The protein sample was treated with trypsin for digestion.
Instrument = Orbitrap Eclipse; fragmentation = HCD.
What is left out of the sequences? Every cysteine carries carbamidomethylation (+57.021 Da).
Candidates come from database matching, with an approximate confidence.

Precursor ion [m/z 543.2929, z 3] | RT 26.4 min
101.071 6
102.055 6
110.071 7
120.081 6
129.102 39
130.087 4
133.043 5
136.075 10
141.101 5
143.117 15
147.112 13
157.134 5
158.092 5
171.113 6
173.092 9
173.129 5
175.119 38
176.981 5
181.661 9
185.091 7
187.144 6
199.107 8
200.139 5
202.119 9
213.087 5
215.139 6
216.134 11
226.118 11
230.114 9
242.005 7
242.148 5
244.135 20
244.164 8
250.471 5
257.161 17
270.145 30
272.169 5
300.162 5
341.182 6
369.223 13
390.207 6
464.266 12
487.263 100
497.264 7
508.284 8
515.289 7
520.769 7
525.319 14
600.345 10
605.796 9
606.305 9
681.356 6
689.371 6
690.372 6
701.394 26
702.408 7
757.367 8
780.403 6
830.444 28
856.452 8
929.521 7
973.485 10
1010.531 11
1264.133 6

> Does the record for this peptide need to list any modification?
Negative.

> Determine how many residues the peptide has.
Residue count: 15.

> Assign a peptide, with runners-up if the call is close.
SKTPTPSVETLPQSR, 99%

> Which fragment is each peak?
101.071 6 Imm-Q
102.055 6 Imm-E
110.071 7 n/a
120.081 6 n/a
129.102 39 n/a
130.087 4 n/a
133.043 5 n/a
136.075 10 n/a
141.101 5 n/a
143.117 15 n/a
147.112 13 n/a
157.134 5 n/a
158.092 5 y1-NH3
171.113 6 n/a
173.092 9 n/a
173.129 5 n/a
175.119 38 y1
176.981 5 n/a
181.661 9 n/a
185.091 7 int(PS)
187.144 6 int(TL-CO)
199.107 8 b2-NH3
200.139 5 n/a
202.119 9 n/a
213.087 5 n/a
215.139 6 int(TL)
216.134 11 b2
226.118 11 int(PQ)
230.114 9 n/a
242.005 7 n/a
242.148 5 n/a
244.135 20 y4++
244.164 8 n/a
250.471 5 n/a
257.161 17 n/a
270.145 30 n/a
272.169 5 n/a
300.162 5 n/a
341.182 6 b7-H2O++
369.223 13 n/a
390.207 6 y3
464.266 12 n/a
487.263 100 y4
497.264 7 n/a
508.284 8 n/a
515.289 7 b5
520.769 7 n/a
525.319 14 n/a
600.345 10 y5
605.796 9 n/a
606.305 9 n/a
681.356 6 b7-H2O
689.371 6 n/a
690.372 6 n/a
701.394 26 y6
702.408 7 n/a
757.367 8 n/a
780.403 6 n/a
830.444 28 y7
856.452 8 n/a
929.521 7 n/a
973.485 10 n/a
1010.531 11 n/a
1264.133 6 n/a

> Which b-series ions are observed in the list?
b2 and b5.

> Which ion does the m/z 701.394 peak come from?
The peak at m/z 701.394 is the ion y6, which here means the last 6 residues (TLPQSR), charge 1+.

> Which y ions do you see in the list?
y1, y3, y4, y5, y6 and y7.